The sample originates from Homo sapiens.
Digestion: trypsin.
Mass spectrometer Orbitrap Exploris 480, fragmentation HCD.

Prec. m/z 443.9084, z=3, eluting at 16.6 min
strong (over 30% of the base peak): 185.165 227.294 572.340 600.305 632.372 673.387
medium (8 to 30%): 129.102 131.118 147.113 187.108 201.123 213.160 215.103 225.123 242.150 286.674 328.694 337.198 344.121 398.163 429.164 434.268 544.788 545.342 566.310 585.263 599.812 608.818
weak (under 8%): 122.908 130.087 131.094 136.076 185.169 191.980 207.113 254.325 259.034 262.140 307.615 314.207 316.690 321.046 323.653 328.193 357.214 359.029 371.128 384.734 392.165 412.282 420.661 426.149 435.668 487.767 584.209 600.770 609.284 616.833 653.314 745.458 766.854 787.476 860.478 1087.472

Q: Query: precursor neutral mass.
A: A neutral mass of 1328.703 Da follows from (m/z − 1.00728) × 3.

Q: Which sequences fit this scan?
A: LQNNDISELRK
Posterior probability: 99%
Lower-ranked matches: n/a

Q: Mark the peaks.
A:
* 632.372 = y(5)
* 600.305 = y(10)-NH3²⁺
* 544.788 = y(9)²⁺
* 129.102 = y(1)-H2O
* 147.113 = y(1)
* 608.818 = y(10)²⁺
* 585.263 = b(5)
* 225.123 = b(2)-NH3
* 242.150 = b(2)
* 599.812 = y(10)-H2O²⁺
* 545.342 = y(4)
* 344.121 = internal-NND
* 316.690 = y(5)²⁺
* 745.458 = y(6)
* 860.478 = y(7)
* 487.767 = y(8)²⁺
* 130.087 = y(1)-NH3

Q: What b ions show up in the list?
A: b2 and b5.

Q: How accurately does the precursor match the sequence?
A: m/z calculated: 443.9089. Resulting error: -1.1 ppm.